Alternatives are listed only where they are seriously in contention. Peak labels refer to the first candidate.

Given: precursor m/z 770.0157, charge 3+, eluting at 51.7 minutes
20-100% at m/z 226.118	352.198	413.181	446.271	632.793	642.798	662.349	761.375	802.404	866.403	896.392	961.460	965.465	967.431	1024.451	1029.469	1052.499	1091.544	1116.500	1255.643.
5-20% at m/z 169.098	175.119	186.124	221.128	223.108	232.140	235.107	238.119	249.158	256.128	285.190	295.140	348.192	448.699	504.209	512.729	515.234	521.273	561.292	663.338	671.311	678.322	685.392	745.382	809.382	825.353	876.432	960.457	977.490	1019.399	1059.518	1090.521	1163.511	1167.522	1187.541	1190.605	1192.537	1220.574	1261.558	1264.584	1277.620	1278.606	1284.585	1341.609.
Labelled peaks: 866.403 = y8; 1024.451 = b10; 967.431 = b9; 802.404 = y8-64; 1116.500 = y10; 1029.469 = y9; 642.798 = y12^2; 413.181 = b7^2; 662.349 = y6; 1052.499 = y10-64; 896.392 = b8; 965.465 = y9-64; 446.271 = y4; 226.118 = int AGP; 352.198 = b3; 448.699 = b8^2; 809.382 = y7; 1341.609 = y13; 1284.585 = y12; 825.353 = b7; 671.311 = y13^2; 232.140 = y2; 1187.541 = y11; 960.457 = b10-64; 256.128 = int PAS; 1192.537 = b12; 238.119 = int PAS-18; 678.322 = b6; 169.098 = int PA; 745.382 = y7-64; 175.119 = y1; 1277.620 = y13-64; 512.729 = b10^2; 1261.558 = b13-18; 515.234 = y9^2
Proposed peptides:
  TLHPDNM[+15.9949]AAGPASYGM[+15.9949]TDTLGR (near certain)
Mods: oxidation on M7 and oxidation on M16; Elemental formula: C95H150N28O35S2; Calculated mass: 2307.0260 Da; Mass error: -0.3 ppm; Cleavages seen: 15 of 21; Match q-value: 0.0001; Observed mass: 2307.025 Da; Order not shown by the fragments: T1-H3, P4-N6, T17-D18, T19-L20

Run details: Peptides were produced with trypsin as the protease.